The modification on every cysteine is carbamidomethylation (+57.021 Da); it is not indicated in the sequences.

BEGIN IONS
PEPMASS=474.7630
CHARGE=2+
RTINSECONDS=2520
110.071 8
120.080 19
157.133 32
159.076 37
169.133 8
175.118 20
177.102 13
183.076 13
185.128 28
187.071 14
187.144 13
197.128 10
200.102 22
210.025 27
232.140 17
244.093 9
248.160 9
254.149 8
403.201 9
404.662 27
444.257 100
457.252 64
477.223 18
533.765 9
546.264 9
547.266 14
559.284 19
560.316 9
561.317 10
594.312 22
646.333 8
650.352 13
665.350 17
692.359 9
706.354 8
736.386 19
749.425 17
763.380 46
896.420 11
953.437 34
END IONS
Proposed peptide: AQVTAMVTK (90%)
Molecular formula: C40H73N11O13S
Error: +0.5 ppm
Backbone bonds with an ion: 3 of 8
Taxon: Mycobacterium tuberculosis
Precursor neutral mass: 947.511 Da
Order not shown by the fragments: A1-Q2, T4-V7, T8-K9
Explained peaks: 248.160 y2+; 650.352 y6+; 749.425 y7+; 200.102 b2+; 183.076 b2-NH3+

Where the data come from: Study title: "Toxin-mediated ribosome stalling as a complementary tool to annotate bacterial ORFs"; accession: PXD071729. Species sampled: Mycobacterium tuberculosis H37Rv. Cleaved with trypsin. MS used: Orbitrap Eclipse.